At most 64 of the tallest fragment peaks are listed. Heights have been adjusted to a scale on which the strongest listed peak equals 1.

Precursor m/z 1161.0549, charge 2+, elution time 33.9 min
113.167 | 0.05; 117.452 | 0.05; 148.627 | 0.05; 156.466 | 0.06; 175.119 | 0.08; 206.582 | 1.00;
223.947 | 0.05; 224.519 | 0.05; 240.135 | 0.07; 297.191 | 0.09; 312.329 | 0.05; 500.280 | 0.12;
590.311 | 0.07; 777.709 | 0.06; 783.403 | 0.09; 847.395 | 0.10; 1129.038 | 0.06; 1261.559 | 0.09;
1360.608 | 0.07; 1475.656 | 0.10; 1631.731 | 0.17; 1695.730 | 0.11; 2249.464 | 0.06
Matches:
1. EKGPTIGVDVYEGEPADM(ox)LER (confidence 0.60)
Neutral mass: 2320.095 Da
Ion assignments: 175.119 -> y_1, 240.135 -> b_2-H2O, 500.280 -> y_4-CH4SO, 783.403 -> y_7-CH4SO, 847.395 -> y_7, 1475.656 -> y_13-CH4SO, 1695.730 -> y_15

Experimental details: Species: Pyrococcus furiosus. Digestion protease: trypsin. Acquisition instrument: Q Exactive HF.